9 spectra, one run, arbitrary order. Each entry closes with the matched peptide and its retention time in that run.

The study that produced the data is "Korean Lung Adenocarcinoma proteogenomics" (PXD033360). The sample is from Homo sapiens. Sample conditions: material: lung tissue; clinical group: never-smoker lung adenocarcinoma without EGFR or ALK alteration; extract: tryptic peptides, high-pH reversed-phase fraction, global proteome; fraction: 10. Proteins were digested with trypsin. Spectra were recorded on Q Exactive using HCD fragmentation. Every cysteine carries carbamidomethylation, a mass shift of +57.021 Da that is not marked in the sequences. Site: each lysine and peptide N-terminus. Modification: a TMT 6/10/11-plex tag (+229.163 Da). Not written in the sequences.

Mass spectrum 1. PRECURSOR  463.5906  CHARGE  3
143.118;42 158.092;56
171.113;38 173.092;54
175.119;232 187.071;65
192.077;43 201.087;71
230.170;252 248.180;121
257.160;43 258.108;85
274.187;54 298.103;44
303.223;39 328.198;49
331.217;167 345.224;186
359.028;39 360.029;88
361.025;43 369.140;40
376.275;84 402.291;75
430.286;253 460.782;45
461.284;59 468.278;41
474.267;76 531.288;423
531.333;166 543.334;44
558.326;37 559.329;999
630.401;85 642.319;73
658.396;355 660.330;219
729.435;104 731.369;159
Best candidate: TVEVAEGEAVR
Reliability: confident, 99%
Peaks accounted for:
ion	m/z
b3	559.329
y5	531.288
b4	658.396
b2	430.286
tag ion	230.170
y1	175.119
y6	660.330
y3	345.224
b1	331.217
a3	531.333
y7	731.369
b5	729.435
AEG internal	258.108
a4	630.401
y4	474.267
a2	402.291
y6-H2O	642.319
AE internal	201.087
EG internal	187.071
y1-NH3	158.092
y2	274.187
AE-CO internal	173.092
y3-NH3	328.198
y2-NH3	257.160
VA-CO internal	143.118
a1	303.223
VA internal	171.113
Retention time: 108.6 min

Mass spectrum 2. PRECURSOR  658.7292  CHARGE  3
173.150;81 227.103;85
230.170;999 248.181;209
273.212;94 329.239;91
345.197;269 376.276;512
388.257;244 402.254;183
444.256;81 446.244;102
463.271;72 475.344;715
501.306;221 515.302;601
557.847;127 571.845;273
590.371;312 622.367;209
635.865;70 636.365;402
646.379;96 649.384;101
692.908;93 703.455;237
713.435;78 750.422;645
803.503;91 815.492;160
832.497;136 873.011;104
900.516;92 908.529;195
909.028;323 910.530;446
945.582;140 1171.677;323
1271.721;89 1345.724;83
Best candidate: DTKPELEIDVK
Reliability: confident, 99%
Peaks accounted for:
ion	m/z
tag ion	230.170
y2	475.344
b9++	750.422
b5++	515.302
y1	376.276
b7++	636.365
y8	1171.677
y3	590.371
b6++	571.845
b1	345.197
y4	703.455
b3++	402.254
y10++	815.492
y6	945.582
y5	832.497
b2	446.244
b8++	692.908
b3	803.503
b7	1271.721
PE internal	227.103
Retention time: 137.2 min

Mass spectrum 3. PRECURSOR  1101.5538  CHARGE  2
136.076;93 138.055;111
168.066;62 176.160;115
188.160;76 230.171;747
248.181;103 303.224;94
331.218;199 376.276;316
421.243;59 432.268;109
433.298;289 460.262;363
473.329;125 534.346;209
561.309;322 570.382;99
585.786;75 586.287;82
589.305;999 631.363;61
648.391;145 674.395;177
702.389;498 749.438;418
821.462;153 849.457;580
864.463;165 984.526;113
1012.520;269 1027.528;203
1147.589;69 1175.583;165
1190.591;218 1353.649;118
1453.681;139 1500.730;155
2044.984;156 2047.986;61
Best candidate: TEEIFYYYDTNTGK
Reliability: confident, 99%
Peaks accounted for:
ion	m/z
b3	589.305
tag ion	230.171
b5	849.457
b4	702.389
y5	749.438
b2	460.262
a3	561.309
y1	376.276
y2	433.298
b6	1012.520
y8	1190.591
y3	534.346
y7	1027.528
b1	331.218
a4	674.395
b7	1175.583
y6	864.463
y10	1500.730
a5	821.462
y4	648.391
b9	1453.681
y9	1353.649
a6	984.526
a2	432.268
a1	303.224
imm(Y)	136.076
a7	1147.589
y4-NH3	631.363
Retention time: 158.7 min

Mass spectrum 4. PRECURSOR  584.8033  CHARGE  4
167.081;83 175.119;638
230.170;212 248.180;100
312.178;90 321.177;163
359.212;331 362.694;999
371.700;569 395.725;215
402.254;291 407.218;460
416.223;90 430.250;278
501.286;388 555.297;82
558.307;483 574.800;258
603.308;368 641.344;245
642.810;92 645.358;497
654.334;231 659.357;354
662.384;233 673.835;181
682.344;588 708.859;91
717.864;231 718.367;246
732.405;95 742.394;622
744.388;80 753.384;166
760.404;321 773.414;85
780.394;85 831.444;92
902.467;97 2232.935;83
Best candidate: EAAGTTAAAGTGGATEQPPRHR
Reliability: confident, 99%
Peaks accounted for:
ion	m/z
y1	175.119
b6-H2O	742.394
y13++	682.344
y5-NH3	645.358
b4	558.307
b3	501.286
y11++	603.308
b5	659.357
b1	359.212
b6	760.404
a2	402.254
b2	430.250
y10++	574.800
y14++ 13C	718.367
b5-H2O	641.344
y5	662.384
y14++	717.864
y6++	395.725
tag ion	230.170
y13-NH3++	673.835
y15++	753.384
a6	732.405
b7	831.444
y14-H2O++	708.859
y2	312.178
y16-NH3++	780.394
y6-NH3	773.414
Retention time: 73.7 min

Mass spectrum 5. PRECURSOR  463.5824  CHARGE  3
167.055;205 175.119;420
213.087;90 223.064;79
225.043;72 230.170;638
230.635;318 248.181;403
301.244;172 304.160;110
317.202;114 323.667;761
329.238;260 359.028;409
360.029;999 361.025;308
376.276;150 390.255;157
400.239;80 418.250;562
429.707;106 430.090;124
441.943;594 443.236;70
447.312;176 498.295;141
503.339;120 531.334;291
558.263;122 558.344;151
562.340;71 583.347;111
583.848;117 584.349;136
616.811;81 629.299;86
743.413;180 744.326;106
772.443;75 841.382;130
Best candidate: STLPDADRER
Reliability: confident, 99%
Peaks accounted for:
ion	m/z
y5++	323.667
tag ion	230.170
b2	418.250
y1	175.119
y3++	230.635
b3	531.334
b5	743.413
a2	390.255
y7-NH3	841.382
y4-NH3	558.263
a3	503.339
b1	317.202
y2	304.160
y6-NH3	744.326
y7++	429.707
PD internal	213.087
y5-NH3	629.299
b2-H2O	400.239
y3-NH3	443.236
Retention time: 83.0 min

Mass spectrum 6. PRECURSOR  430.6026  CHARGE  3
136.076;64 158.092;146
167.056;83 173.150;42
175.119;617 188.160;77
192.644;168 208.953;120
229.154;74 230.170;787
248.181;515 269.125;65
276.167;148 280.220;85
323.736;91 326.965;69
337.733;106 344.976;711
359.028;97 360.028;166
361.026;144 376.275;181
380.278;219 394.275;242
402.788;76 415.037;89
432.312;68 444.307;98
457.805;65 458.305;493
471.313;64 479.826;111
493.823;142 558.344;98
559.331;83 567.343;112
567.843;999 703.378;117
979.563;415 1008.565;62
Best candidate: KSLQAER
Reliability: confident, 99%
Peaks accounted for:
ion	m/z
tag ion	230.170
y1	175.119
b4++	458.305
b3++	394.275
y1-NH3	158.092
b5++	493.823
y6	703.378
b2++	337.733
b6++	558.344
Retention time: 81.6 min

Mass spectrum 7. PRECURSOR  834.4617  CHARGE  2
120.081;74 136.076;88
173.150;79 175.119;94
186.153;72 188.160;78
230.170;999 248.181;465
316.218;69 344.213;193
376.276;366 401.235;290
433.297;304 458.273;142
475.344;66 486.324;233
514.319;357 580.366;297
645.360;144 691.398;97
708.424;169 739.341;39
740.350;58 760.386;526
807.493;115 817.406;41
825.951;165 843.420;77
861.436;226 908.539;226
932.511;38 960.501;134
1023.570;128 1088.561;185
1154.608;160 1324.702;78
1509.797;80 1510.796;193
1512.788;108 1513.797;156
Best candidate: NGIMDTVQFGK
Reliability: confident, 99%
Peaks accounted for:
ion	m/z
tag ion	230.170
b5	760.386
y1	376.276
b3	514.319
y2	433.297
y3	580.366
b2	401.235
a3	486.324
y6	908.539
b6	861.436
b1	344.213
b8	1088.561
y4	708.424
prec-NH3++	825.951
y8	1154.608
b4	645.360
b7	960.501
y7	1023.570
y5	807.493
y4-NH3	691.398
y10	1324.702
b6-H2O	843.420
imm(F)	120.081
a1	316.218
a7	932.511
Retention time: 151.5 min

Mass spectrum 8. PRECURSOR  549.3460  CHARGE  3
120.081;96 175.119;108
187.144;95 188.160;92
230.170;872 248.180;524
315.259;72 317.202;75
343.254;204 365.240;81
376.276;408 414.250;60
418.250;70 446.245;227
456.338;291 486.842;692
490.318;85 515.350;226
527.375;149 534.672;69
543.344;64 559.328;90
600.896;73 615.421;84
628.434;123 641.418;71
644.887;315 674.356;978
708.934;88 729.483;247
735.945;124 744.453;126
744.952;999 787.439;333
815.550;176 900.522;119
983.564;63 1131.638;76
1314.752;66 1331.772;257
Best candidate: SEIDLLTIRK
Reliability: confident, 99%
Peaks accounted for:
ion	m/z
b4	674.356
tag ion	230.170
y6++	486.842
y1	376.276
b5	787.439
y4-NH3	729.483
b2	446.245
y2-NH3	515.350
y3-NH3	628.434
b6	900.522
b3	559.328
b1	317.202
y8++	600.896
a2	418.250
prec-H2O+++	543.344
b7-H2O	983.564
Retention time: 146.7 min

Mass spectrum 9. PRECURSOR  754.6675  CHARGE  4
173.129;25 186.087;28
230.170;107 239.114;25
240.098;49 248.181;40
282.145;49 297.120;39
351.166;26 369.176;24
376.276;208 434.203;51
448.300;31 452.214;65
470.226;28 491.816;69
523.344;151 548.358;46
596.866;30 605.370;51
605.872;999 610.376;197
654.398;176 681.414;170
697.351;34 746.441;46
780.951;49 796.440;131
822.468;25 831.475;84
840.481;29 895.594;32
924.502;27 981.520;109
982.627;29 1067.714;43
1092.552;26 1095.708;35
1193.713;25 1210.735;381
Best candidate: LRSPVISIDPPSSTVQQGQDASFK
Reliability: confident, 99%
Peaks accounted for:
ion	m/z
b9++	605.872
b9	1210.735
y1	376.276
y3	610.376
b10++	654.398
y4	681.414
y2	523.344
y5	796.440
y7	981.520
tag ion	230.170
b14-H2O++	831.475
b7++	491.816
b13-H2O++	780.951
PPS internal	282.145
b8++	548.358
b12++	746.441
a8	1067.714
b8	1095.708
b6	895.594
b6++	448.300
b9-H2O++	596.866
b7	982.627
b14++	840.481
QG internal	186.087
PPSST internal	470.226
y6	924.502
y8-NH3	1092.552
b9-NH3	1193.713
PPSS internal	369.176
Retention time: 148.8 min